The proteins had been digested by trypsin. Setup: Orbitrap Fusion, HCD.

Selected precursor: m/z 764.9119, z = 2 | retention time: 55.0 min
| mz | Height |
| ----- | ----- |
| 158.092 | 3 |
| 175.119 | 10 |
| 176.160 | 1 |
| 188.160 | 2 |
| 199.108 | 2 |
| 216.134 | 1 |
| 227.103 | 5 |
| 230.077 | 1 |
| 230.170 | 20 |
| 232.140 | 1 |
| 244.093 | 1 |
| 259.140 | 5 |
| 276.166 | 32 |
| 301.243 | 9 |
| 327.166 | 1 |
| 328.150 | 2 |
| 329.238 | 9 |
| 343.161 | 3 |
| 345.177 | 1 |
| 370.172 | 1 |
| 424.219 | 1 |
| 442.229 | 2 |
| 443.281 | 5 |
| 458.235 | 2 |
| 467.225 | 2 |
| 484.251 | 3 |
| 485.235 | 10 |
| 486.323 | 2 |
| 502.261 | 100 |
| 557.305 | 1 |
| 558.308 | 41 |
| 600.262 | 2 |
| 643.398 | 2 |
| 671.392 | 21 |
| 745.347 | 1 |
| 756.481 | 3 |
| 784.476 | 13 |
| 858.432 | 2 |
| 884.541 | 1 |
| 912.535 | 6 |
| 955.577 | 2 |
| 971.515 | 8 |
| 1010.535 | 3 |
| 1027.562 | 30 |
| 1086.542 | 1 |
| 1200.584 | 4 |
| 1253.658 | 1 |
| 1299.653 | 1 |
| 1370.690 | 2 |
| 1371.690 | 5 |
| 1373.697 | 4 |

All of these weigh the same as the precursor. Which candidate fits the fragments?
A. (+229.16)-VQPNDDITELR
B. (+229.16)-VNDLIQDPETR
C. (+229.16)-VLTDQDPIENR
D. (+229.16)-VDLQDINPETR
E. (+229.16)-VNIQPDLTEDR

(+229.16)-VNDLIQDPETR, option B. In terms of matched b and y ions, the counts are 3 for A, 16 for B, 3 for C, 7 for D and 5 for E.

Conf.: very high, 99%
Peak assignments:
  502.261 y4
  558.308 b3
  276.166 y2
  1027.562 b7
  671.392 b4
  230.170 intact tag
  784.476 b5
  175.119 y1
  485.235 y4-17
  329.238 b1
  301.243 a1
  971.515 y8
  912.535 b6
  259.140 y2-17
  443.281 b2
  227.103 int. PE
  1200.584 y10
  343.161 int. NDL
  1010.535 b7-17
  484.251 y4-18
  756.481 a5
  158.092 y1-17
  328.150 int. PET
  199.108 int. PE-28
  643.398 a4
  600.262 y5-17
  858.432 y7
  244.093 int. QD
  745.347 y6
  1086.542 y9
  884.541 a6
  230.077 int. ND
  1253.658 b9